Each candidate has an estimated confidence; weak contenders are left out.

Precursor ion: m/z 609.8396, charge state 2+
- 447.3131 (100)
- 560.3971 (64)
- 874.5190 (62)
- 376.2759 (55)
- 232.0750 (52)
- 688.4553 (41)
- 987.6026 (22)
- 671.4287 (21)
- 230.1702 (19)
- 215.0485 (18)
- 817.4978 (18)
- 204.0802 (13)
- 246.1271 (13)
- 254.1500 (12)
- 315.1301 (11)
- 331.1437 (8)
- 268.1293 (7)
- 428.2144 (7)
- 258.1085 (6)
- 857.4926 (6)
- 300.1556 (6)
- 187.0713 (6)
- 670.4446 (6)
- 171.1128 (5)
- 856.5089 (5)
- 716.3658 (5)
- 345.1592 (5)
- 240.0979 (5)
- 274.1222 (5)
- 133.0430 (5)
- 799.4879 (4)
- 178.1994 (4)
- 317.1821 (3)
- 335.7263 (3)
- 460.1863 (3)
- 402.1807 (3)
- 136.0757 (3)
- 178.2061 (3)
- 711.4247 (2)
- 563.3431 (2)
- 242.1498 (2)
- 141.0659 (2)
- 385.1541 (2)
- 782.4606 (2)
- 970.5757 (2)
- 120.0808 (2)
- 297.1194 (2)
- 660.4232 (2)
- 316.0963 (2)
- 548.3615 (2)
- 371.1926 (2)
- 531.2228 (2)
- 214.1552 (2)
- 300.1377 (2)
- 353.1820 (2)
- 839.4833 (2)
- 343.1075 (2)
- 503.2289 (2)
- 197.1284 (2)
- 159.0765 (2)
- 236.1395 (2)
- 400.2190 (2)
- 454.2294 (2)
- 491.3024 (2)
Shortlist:
  AC[Carbamidomethyl]LGEQLAK[TMT6plex] 99%
Molecular formula: C49[13C]4H92N13[15N]O16S
Calculated mass: 1217.6641 Da
Precursor error: +0.4 ppm
Species: Mus musculus
Observed mass: 1217.665 Da
Annotation: 376.28 (y1); 447.31 (y2); 560.40 (y3); 688.46 (y4); 817.50 (y5); 874.52 (y6); 987.60 (y7); 232.08 (b2); 345.16 (b3); 402.18 (b4); 531.22 (b5); 670.44 (y4-H2O); 671.43 (y4-NH3); 799.49 (y5-H2O); 856.51 (y6-H2O); 857.49 (y6-NH3); 970.58 (y7-NH3); 204.08 (a2); 503.23 (a5); 159.08 (GE-CO internal); 171.11 (LG internal); 187.07 (GE internal); 214.16 (QL-CO internal); 240.10 (EQ-H2O internal); 242.15 (QL internal); 246.13 (C[Carbamidomethyl]L-CO internal); 258.11 (EQ internal); 274.12 (C[Carbamidomethyl]L internal); 297.12 (GEQ-H2O internal); 300.16 (LGE internal); 315.13 (GEQ internal); 331.14 (C[Carbamidomethyl]LG internal); 353.18 (EQL-H2O internal); 371.19 (EQL internal); 428.21 (LGEQ internal); 460.19 (C[Carbamidomethyl]LGE internal); 133.04 (C(cam) immonium); 230.17 (whole tag)

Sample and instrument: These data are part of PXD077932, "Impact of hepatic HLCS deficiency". The analysed material came from Mus musculus. Study of how liver-specific loss of the biotin ligase Hlcs, which removes all biotin-dependent carboxylation, changes the liver proteome. Livers of 24 h fasted Hlcs floxed mice injected with eGFP (control) or iCre virus were pooled in one TMT 10-plex set and fractionated into 24 fractions. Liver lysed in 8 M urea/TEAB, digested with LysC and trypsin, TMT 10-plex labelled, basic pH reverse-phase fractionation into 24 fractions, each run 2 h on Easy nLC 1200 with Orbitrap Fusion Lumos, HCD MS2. Proteins were proteolysed with trypsin. Fragment spectra were generated by HCD and measured on Orbitrap Fusion Lumos.